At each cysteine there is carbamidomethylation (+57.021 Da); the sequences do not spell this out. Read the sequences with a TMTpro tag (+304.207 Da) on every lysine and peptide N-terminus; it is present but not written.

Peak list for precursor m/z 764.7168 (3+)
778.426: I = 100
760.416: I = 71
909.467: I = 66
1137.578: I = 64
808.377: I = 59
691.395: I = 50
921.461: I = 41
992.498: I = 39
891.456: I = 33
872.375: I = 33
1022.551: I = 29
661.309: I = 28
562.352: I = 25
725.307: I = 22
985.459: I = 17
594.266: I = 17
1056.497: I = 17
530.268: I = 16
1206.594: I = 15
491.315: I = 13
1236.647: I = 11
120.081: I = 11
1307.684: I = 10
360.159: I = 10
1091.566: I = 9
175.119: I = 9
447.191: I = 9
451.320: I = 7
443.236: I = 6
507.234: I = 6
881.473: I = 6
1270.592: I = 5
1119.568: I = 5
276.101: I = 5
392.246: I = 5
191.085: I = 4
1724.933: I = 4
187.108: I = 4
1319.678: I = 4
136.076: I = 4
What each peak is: y1+ at 175.119 | y4+ at 507.234 | y5+ at 594.266 | y6+ at 725.307 | y7+ at 872.375 | y8+ at 985.459 | y9+ at 1056.497 | y11+ at 1270.592 | b1+ at 392.246 | b2+ at 491.315 | b3+ at 562.352 | b4+ at 691.395 | b5+ at 778.426 | b6+ at 909.467 | b7+ at 1022.551 | b8+ at 1137.578 | b9+ at 1236.647 | b10+ at 1307.684 | y4-CH4SO+ at 443.236 | y5-CH4SO+ at 530.268 | y6-CH4SO+ at 661.309 | y7-CH4SO+ at 808.377 | y8-CH4SO+ at 921.461 | y9-CH4SO+ at 992.498 | y10-CH4SO+ at 1091.566 | y11-CH4SO+ at 1206.594 | y12-CH4SO+ at 1319.678 | b5-H2O+ at 760.416 | b6-H2O+ at 891.456 | b8-H2O+ at 1119.568 | a6+ at 881.473 | internal-MLD at 360.159 | internal-SMLD at 447.191 | F immonium at 120.081
Top candidate: SVAESMLDVALFMSNAM[Oxidation]R
Posterior probability: 99%
Modified residues: oxidation on M17
Molecular formula: C91[13C]7H163N23[15N]2O31S3
Monoisotopic mass: 2291.1285 Da
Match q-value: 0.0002
Protein: Ninjurin-2 (Ninj2, Q9JHE8)
Species: Rattus norvegicus
Observed mass: 2291.129 Da

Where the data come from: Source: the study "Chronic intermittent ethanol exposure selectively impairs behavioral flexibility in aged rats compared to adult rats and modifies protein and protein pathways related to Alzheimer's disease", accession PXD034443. Taxonomy: Rattus norvegicus. Proteolysis was carried out with trypsin. Instrument: Q Exactive HF.